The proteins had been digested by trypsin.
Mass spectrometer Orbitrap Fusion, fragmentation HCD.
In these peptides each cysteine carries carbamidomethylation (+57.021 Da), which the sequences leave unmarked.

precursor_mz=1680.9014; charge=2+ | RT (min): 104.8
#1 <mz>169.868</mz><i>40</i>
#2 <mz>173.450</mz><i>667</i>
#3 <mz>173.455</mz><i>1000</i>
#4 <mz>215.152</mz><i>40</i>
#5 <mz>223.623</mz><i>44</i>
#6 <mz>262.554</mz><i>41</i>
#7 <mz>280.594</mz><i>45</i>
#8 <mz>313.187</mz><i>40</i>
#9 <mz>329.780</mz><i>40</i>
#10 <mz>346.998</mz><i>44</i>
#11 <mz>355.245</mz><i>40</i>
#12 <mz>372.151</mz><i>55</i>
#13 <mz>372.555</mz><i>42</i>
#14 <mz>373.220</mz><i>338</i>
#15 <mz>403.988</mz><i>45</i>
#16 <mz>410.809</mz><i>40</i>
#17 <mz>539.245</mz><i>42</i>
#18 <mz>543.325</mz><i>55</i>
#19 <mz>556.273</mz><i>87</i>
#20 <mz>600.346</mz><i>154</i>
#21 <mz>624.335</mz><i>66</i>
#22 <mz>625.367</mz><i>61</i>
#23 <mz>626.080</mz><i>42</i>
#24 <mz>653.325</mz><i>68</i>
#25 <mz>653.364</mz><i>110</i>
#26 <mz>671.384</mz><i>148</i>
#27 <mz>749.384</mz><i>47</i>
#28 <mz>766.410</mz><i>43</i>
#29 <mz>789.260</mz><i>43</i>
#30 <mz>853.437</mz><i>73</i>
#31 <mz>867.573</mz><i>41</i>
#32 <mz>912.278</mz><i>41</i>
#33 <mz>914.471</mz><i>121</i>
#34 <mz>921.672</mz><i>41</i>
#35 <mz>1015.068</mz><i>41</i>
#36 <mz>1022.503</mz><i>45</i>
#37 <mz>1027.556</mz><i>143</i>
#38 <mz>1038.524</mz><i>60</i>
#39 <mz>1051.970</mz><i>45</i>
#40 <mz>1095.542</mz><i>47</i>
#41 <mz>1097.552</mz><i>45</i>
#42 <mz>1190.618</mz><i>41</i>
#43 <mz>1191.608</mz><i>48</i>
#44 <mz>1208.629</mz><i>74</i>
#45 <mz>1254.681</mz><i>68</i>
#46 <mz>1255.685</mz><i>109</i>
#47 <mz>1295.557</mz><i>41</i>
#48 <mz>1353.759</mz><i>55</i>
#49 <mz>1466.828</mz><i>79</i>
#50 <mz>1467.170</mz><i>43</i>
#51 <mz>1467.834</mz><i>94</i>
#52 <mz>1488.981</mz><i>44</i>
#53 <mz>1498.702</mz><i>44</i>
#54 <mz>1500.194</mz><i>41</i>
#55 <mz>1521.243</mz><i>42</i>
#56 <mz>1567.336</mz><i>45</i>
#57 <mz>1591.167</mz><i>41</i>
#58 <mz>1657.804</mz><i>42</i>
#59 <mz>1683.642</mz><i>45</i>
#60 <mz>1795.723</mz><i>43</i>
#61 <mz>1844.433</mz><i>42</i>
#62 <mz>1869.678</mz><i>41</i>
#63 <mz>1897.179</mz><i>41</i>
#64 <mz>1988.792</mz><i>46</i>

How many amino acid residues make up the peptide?
The peptide has 33 residues.

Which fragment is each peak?
313.187 (b3) | 372.151 (internal-QEN) | 373.220 (y3) | 539.245 (b5-NH3) | 543.325 (y5) | 556.273 (b5) | 600.346 (y6) | 653.325 (b6) | 671.384 (y7) | 749.384 (b7-NH3) | 766.410 (b7) | 853.437 (b8) | 914.471 (y9) | 1027.556 (y10) | 1038.524 (b10) | 1095.542 (b11) | 1190.618 (b12-H2O) | 1191.608 (b12-NH3) | 1208.629 (b12) | 1254.681 (y12) | 1353.759 (y13) | 1466.828 (y14) | 1467.834 (y14 isotope)

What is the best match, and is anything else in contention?
ALQENPISGQGLPAFGTNVLVNILNEAGGLPTR
Certainty: confident, 99%

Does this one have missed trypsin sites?
None were missed.

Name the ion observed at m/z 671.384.
The identity of the m/z 671.384 peak is y7: the last 7 residues (AGGLPTR), charge 1+.

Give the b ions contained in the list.
b3, b5, b6, b7, b8, b10, b11 and b12.

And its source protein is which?
Aldehyde ferredoxin oxidoreductase (CFH80_07200, A0A2D3W3Q9, Sulfurospirillum cavolei), residues 90 to 122 (not unique: other genes encoding it, 1).